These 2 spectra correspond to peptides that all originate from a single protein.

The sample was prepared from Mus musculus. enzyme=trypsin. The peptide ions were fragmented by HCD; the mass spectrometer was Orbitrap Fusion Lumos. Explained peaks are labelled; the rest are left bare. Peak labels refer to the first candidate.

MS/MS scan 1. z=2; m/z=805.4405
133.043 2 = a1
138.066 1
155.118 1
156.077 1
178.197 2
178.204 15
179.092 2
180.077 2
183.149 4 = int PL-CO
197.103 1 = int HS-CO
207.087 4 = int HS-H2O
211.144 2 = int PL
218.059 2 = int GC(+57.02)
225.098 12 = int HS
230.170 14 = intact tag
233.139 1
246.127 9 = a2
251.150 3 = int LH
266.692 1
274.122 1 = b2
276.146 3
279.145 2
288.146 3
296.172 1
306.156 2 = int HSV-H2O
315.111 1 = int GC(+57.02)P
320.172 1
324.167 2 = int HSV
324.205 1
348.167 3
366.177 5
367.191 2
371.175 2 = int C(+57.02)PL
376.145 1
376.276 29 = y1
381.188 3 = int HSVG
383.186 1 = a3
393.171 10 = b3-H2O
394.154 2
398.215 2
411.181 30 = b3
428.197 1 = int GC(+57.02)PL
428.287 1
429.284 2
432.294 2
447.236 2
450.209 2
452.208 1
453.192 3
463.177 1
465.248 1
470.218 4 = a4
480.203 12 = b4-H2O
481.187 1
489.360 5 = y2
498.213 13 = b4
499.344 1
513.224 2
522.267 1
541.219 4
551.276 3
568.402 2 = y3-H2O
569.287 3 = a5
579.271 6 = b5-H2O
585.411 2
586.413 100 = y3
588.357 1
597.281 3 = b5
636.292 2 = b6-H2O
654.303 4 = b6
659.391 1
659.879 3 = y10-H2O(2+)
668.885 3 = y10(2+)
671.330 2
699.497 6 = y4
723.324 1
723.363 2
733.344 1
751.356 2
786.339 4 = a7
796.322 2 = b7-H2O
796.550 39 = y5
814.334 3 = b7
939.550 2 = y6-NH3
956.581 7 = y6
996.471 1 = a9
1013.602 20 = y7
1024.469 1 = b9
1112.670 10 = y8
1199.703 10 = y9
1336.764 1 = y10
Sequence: C(+57.02)LHSVGC(+57.02)PLPLK(+229.16) - secure

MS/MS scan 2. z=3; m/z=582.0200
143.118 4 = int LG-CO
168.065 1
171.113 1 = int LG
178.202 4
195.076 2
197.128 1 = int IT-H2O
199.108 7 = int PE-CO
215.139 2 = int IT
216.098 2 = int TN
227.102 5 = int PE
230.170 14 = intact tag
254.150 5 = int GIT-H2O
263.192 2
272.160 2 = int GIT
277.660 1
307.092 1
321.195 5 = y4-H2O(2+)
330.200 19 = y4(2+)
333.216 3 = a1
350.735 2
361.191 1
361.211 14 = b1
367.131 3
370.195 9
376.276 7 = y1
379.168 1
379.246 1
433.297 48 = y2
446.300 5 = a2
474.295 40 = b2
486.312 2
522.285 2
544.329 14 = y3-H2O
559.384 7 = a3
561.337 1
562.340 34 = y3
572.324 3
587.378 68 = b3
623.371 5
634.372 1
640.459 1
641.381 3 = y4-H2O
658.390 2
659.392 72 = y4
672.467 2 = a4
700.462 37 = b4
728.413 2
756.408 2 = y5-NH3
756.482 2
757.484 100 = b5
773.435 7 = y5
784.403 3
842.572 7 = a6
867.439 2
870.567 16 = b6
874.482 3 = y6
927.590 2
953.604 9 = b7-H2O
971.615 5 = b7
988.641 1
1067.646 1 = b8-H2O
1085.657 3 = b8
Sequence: (+229.16)-MLILGITNPEGK(+229.16) - secure

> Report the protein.
Phosphoenolpyruvate carboxykinase, cytosolic [GTP] (Pck1, Q9Z2V4).

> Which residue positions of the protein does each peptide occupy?
CLHSVGCPLPLK (192-203), MLILGITNPEGK (265-276).

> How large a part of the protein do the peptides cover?
covered=24; length=622 residues; coverage=4%